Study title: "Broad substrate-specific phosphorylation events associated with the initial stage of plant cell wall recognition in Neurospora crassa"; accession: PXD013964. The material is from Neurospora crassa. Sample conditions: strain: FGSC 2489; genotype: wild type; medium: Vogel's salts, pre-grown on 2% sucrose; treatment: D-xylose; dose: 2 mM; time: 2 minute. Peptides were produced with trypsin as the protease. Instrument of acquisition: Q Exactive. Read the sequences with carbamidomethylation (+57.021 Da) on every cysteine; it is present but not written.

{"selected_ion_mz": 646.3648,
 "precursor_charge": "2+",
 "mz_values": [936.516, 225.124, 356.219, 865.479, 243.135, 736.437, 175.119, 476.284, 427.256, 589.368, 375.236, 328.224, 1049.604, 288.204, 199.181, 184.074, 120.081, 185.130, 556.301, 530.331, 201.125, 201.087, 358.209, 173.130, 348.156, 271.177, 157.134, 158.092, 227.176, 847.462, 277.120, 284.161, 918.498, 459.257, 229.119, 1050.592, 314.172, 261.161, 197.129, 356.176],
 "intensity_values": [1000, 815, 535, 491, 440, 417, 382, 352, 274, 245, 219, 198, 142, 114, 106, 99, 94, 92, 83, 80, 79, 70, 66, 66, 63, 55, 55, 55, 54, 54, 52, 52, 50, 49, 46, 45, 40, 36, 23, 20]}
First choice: [Acetyl]-SLIAEFLTSIR (confidence 99%)
Elemental formula: C59H98N14O18; Calculated monoisotopic mass: 1290.7184 Da; Explained intensity: 95%; Observed mass: 1290.715 Da
Ions assigned: 120.081 imm. F; 157.134 int. IA-CO; 158.092 y1-NH3; 173.130 int. SI-CO; 175.119 y1; 185.130 int. IA; 199.181 int. LI-CO; 201.087 int. AE; 201.125 int. SI; 225.124 b2-H2O; 227.176 int. LI; 243.135 b2; 261.161 int. FL; 271.177 y2-NH3; 277.120 int. EF; 288.204 y2; 314.172 int. IAE; 328.224 a3; 348.156 int. AEF; 356.219 b3; 358.209 y3-NH3; 375.236 y3; 427.256 b4; 459.257 y4-NH3; 476.284 y4; 556.301 b5; 589.368 y5; 736.437 y6; 847.462 y7-H2O; 865.479 y7; 918.498 y8-H2O; 936.516 y8; 1049.604 y9